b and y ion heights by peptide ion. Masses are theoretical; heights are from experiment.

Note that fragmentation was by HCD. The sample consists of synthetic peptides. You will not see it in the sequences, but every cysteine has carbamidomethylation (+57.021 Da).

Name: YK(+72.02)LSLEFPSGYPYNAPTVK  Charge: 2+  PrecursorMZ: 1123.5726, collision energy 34
147.113: 20 [y1]
364.187: 100 [b2]
444.282: 60 [y4]
477.271: 39 [b3]
515.319: 22 [y5]
629.362: 14 [y6]
889.478: 66 [y8]
1293.647: 80 [y12]
1440.716: 20 [y13]

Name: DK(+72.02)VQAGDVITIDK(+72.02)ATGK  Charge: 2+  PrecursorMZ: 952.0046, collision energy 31
147.113: 28 [y1]
204.134: 2 [y2]
305.182: 13 [y3]
316.150: 100 [b2]
415.219: 36 [b3]
443.219: 9 [b8 2+]
543.277: 17 [b4]
559.327: 6 [y10 2+]
576.335: 11 [y5]
614.314: 6 [b5]
671.336: 7 [b6]
691.362: 23 [y6]
786.363: 1 [b7]
804.446: 7 [y7]
885.431: 4 [b8]
905.494: 6 [y8]
1018.578: 8 [y9]
1117.646: 8 [y10]
1232.673: 3 [y11]
1289.695: 21 [y12]
1360.732: 30 [y13]
1587.859: 6 [y15]

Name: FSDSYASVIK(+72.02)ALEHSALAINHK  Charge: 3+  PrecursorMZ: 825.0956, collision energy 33
147.113: 63 [y1]
235.108: 91 [b2]
284.172: 48 [y2]
350.135: 45 [b3]
398.215: 67 [y3]
437.167: 34 [b4]
511.299: 27 [y4]
582.336: 62 [y5]
652.359: 19 [y12 2+]
671.267: 13 [b6]
695.420: 17 [y6]
752.418: 56 [y13 2+]
766.457: 27 [y7]
808.960: 88 [y14 2+]
853.489: 46 [y8]
858.494: 42 [y15 2+]
902.010: 98 [y16 2+]
937.528: 97 [y17 2+]
990.548: 100 [y9]
1019.060: 49 [y18 2+]
1062.576: 34 [y19 2+]
1119.591: 73 [y10]
1120.089: 29 [y20 2+]
1163.605: 28 [y21 2+]
1164.087: 39 [b21 2+]
1232.675: 46 [y11]
1303.712: 81 [y12]
1503.828: 69 [y13]
1616.912: 33 [y14]